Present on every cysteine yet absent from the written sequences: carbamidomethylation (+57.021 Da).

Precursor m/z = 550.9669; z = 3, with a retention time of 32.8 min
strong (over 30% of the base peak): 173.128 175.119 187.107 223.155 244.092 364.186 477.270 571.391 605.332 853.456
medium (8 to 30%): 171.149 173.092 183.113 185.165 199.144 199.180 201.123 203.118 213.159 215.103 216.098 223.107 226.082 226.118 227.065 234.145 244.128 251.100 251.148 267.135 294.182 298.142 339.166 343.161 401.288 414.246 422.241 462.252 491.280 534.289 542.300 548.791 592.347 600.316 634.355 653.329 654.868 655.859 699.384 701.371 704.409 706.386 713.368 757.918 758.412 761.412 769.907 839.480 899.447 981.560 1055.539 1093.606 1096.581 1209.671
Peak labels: {"244.092": "b2+", "853.456": "y7+", "605.332": "y10++", "654.868": "y11++", "1096.581": "y9+", "227.065": "b2-NH3+", "706.386": "y6+", "548.791": "y9++", "343.161": "b3+", "704.409": "y12++", "592.347": "y5+", "226.082": "b2-H2O+", "294.182": "y2+", "216.098": "a2+", "981.560": "y8+", "491.280": "y8++", "1209.671": "y10+", "422.241": "y3+"}
Putative peptide: DQVVLDKFNGIQFK
Probability: 0.99
Modified residues: none; Error: +0.7 ppm; Share of listed intensity explained: 32%; Bonds covered: 10 of 13; From protein: AAA-ATPase At3g50940 (LOC107777233, A0A1S3YKD5); Protein positions: 114-127; Observed mass: 1649.879 Da; Order not shown by the fragments: D1-Q2, G10-I11, F13-K14

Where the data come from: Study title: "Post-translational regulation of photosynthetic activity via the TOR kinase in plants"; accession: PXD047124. Sample from Nicotiana benthamiana. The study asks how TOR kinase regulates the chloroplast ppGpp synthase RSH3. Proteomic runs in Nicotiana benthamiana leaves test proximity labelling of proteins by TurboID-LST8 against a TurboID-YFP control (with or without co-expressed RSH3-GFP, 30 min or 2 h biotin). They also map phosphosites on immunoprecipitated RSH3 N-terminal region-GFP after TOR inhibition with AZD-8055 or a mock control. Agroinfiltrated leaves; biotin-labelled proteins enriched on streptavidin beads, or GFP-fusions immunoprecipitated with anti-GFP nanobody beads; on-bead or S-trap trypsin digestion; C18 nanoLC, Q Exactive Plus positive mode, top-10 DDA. Recorded for this sample: material: leaf; treatment: vehicle (DMSO). Proteolysis was carried out with trypsin. The method of fragmentation was HCD.